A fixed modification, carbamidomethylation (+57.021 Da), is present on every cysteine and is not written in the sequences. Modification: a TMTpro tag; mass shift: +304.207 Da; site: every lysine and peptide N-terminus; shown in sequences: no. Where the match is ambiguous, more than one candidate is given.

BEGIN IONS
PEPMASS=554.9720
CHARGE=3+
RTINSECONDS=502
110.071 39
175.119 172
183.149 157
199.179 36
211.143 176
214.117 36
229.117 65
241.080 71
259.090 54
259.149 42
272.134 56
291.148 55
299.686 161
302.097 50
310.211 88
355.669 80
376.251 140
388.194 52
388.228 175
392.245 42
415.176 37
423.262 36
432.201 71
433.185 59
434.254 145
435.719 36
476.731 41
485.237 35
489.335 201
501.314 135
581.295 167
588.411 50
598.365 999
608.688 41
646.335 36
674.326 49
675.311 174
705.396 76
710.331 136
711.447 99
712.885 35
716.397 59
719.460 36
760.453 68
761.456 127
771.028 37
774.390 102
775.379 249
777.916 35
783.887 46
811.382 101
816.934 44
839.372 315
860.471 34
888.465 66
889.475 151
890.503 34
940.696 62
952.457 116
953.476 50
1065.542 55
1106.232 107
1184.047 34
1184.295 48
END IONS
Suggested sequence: EM[Oxidation]EELIPLVNR
How sure: 99%
Not ruled out: none in contention
Theoretical neutral mass: 1661.8983 Da
Mass error: -2.5 ppm
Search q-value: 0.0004
Source protein: Dynamin-3 (DNM3, Q9UQ16)
Location: 5-15
Taxon: Homo sapiens
Peak labels: 598.365 = y5, 839.372 = b4, 775.379 = b4-CH4SO, 211.143 = IP internal, 388.228 = y3, 175.119 = y1, 581.295 = b2, 299.686 = y5^2, 183.149 = IP-CO internal, 434.254 = b1, 710.331 = b3, 501.314 = y4, 952.457 = b5, 811.382 = a4, 711.447 = y6, 310.211 = PLV internal, 241.080 = EE-H2O internal, 888.465 = b5-CH4SO, 272.134 = y2-NH3, 1065.542 = b6, 259.090 = EE internal, 214.117 = VN internal, 646.335 = b3-CH4SO

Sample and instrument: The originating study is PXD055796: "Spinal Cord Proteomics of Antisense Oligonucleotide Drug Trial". Sample source (organism): Homo sapiens. Conditions of this sample: run type: fraction series; material: spinal cord tissue; extract: high-pH reversed-phase peptide fraction; fraction: 56. The protease here was trypsin. MS instrument: Orbitrap Astral | fragmentation: HCD.